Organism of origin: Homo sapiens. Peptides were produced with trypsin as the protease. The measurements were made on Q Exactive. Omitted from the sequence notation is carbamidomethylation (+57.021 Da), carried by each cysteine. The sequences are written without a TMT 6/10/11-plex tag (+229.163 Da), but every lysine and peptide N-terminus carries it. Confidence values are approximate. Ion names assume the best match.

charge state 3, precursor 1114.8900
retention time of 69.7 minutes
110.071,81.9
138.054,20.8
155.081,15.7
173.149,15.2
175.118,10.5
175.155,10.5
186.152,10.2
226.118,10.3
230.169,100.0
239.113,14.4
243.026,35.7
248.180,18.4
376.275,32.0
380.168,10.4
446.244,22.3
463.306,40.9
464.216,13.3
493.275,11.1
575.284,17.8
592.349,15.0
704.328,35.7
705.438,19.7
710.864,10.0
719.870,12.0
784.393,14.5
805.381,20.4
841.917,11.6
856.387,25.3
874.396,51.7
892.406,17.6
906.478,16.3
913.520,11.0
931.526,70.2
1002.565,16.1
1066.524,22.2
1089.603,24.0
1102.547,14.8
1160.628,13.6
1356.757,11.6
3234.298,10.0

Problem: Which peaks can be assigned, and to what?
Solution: 230.169: intact tag, 110.071: H immonium, 931.526: y6, 874.396: b6-H2O, 463.306: y2, 704.328: b4, 376.275: y1, 1089.603: y8, 446.244: b2, 805.381: b5, 705.438: y4, 575.284: b3, 892.406: b6, 1002.565: y7, 155.081: internal-GP, 592.349: y3, 1102.547: b8, 1160.628: y9, 1356.757: y11, 493.275: y7-NH3 2+, 913.520: y6-H2O, 380.168: internal-HQN, 226.118: internal-PAG

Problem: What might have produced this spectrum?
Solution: SEEETSPLVT(ph)HQNPAGPVASAPELESK (prob. 98%)

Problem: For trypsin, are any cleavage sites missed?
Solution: No site was missed.

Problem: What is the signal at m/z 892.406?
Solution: Ion: b6. m/z: 892.406. Corresponds to the first 6 residues (SEEETS), charge 1+.